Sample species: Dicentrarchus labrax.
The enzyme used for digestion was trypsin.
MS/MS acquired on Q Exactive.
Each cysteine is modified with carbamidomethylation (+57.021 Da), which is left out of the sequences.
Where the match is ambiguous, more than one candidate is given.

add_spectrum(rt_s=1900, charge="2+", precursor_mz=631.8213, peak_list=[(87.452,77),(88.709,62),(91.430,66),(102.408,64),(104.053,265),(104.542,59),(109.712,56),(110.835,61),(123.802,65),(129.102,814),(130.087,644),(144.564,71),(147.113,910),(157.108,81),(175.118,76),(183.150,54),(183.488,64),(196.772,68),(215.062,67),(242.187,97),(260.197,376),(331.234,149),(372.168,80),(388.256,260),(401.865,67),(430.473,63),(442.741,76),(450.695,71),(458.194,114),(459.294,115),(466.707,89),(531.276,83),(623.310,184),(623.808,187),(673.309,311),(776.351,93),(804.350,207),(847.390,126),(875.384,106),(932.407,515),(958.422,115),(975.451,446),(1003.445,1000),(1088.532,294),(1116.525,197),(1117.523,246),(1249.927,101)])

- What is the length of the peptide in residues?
  Residues: 11.

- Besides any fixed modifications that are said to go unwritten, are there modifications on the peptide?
  No.

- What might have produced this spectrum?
  RLCENMAGALK
Confidence: 99%

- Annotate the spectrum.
  147.113 → y1 +K
260.197 → y2 +L
331.234 → y3 +A
388.256 → y4 +G
459.294 → y5 +A
673.309 → b5
804.350 → b6 +M
875.384 → b7 +A
932.407 → b8 +G
466.707 → b8++
1003.445 → b9 +A
1116.525 → b10 +L
129.102 → y1-H2O
130.087 → y1-NH3
242.187 → y2-H2O
1088.532 → y10-H2O
458.194 → b8-NH3++
776.351 → a6
847.390 → a7
975.451 → a9
623.310 → prec-NH3++
104.053 → Imm-M
623.808 → prec-NH3++ iso1
1117.523 → b10 iso1

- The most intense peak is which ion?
  mz=1003.445; ion=b9; description=the first 9 residues (RLCENMAGA), charge 1+